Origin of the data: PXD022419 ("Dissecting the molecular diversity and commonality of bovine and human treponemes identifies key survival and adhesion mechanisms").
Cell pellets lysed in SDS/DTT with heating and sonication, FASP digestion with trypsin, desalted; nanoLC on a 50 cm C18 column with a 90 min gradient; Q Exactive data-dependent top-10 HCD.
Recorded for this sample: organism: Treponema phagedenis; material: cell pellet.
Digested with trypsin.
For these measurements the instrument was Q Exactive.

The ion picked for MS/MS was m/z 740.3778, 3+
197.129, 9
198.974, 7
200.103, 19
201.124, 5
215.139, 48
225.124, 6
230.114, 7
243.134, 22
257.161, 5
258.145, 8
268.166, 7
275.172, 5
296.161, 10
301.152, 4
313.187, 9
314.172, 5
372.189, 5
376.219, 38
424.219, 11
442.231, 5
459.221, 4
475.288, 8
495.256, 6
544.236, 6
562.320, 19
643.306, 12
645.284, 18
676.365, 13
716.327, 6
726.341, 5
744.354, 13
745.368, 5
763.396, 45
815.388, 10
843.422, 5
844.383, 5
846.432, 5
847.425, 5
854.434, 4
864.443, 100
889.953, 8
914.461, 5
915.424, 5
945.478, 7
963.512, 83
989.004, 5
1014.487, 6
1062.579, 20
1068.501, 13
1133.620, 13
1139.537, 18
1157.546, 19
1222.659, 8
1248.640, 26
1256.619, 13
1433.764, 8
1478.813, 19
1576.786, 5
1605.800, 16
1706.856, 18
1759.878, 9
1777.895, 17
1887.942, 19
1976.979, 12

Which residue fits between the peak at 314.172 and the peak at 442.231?
Measured gap 128.059 versus residue mass 128.059: a match to glutamine (Q).

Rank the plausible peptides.
ELAQATGDGKDAVVTSNSVTQK
Match probability: 99%

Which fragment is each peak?
ion	m/z
internal-AQ	200.103
internal-VT	201.124
a2	215.139
b2-H2O	225.124
internal-TQ	230.114
b2	243.134
y2-H2O	257.161
y2-NH3	258.145
y2	275.172
b3-H2O	296.161
internal-QAT	301.152
internal-LAQ	313.187
b3	314.172
internal-AQAT	372.189
y3	376.219
b4-H2O	424.219
b4	442.231
y4	475.288
b5-H2O	495.256
y5	562.320
y6	676.365
y7	763.396
y8-H2O	846.432
y8-NH3	847.425
y8	864.443
y9	963.512
y20²⁺	989.004
y10	1062.579
b11-H2O	1068.501
y11	1133.620
b12-H2O	1139.537
b12	1157.546
y12	1248.640
b13	1256.619
y14	1433.764
y16	1605.800
y17	1706.856
y18-H2O	1759.878
y18	1777.895
y19-H2O	1887.942
y20	1976.979